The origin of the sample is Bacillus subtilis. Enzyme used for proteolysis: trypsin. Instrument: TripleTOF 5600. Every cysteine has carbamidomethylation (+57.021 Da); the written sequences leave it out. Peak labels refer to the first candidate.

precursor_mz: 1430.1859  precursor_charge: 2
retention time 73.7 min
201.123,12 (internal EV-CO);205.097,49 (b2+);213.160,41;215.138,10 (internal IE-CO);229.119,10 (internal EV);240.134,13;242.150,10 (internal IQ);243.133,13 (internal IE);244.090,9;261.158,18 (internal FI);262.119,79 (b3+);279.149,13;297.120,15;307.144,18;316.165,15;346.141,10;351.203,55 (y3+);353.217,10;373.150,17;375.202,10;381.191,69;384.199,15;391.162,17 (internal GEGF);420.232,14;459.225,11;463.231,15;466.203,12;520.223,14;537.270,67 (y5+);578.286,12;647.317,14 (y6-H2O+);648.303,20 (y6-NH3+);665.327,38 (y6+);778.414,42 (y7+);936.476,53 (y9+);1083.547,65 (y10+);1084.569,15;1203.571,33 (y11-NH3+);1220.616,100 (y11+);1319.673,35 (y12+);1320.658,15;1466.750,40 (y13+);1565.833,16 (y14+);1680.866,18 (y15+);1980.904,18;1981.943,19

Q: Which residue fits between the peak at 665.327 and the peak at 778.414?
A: The observed gap, 113.087, agrees with the residue mass of leucine or isoleucine (L/I), 113.084.

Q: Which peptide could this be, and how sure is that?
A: GFGFIEVEGQDDVFVHFSAIQGEGFK
Estimated confidence: 98%

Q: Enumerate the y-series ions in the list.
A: y3, y5, y6, y7, y9, y10, y11, y12, y13, y14 and y15.

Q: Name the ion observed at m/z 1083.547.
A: m/z 1083.547 corresponds to y10+, i.e. the last 10 residues (FSAIQGEGFK), charge 1+.

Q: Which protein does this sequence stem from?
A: Cold shock protein CspB (cspB, P32081), residues 14 to 39.